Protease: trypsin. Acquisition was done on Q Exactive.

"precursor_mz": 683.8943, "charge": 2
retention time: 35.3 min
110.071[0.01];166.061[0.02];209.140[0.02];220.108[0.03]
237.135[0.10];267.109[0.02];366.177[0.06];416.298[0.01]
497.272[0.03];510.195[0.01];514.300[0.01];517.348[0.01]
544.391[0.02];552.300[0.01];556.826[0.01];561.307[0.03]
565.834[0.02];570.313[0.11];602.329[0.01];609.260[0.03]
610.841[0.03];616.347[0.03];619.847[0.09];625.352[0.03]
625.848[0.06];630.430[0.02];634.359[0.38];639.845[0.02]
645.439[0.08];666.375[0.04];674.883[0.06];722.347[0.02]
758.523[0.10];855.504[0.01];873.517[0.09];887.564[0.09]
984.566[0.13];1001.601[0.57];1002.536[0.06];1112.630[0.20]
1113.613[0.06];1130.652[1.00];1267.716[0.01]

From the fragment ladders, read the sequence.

The precursor at m/z 683.8943 with charge 2+ has a neutral mass of 1365.774 Da.

Series: y; read from: C-terminus; start: water plus a proton (19.018):
y 416.298: +397.280 = a stretch of undetermined residues
y 544.391: +128.093 = K
y 645.439: +101.048 = T
y 758.523: +113.084 = L/I
y 887.564: +129.041 = E
y 1001.601: +114.037 = N
y 1130.652: +129.051 = E
y 1267.716: +137.064 = H
Last y ion to whole peptide (MH+): 99.07 = V

From the N-terminus, the b series, with one proton (1.007) as its origin:
b2 237.135: +236.128 = maybe H + V; order not shown
b3 366.177: +129.042 = E
b5 609.260: +243.083 = maybe D + Q, or E + N, or G + W; order not shown
b6 722.347: +113.087 = L/I

Combined: VHENELTK<gap 397.280>. These steps give only the mass of each gap. L = Leu or Ile.

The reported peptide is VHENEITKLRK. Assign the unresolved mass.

397.280 = LRK (calculated 397.280)
The peptide's calculated mass is 1365.773 Da.

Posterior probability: 0.99
Peaks accounted for: 110.071: immonium H | 209.140: a2 | 237.135: b2 | 267.109: internal HE | 366.177: b3 | 416.298: y3 | 510.195: internal HENE | 544.391: y4 | 556.826: y9-18^2 | 565.834: y9^2 | 602.329: b10-17^2 | 609.260: b5 | 610.841: b10^2 | 625.352: y10-18^2 | 625.848: y10-17^2 | 634.359: y10^2 | 645.439: y5 | 674.883: prec-18^2 | 722.347: b6 | 758.523: y6 | 887.564: y7 | 1001.601: y8 | 1112.630: y9-18 | 1113.613: y9-17 | 1130.652: y9 | 1267.716: y10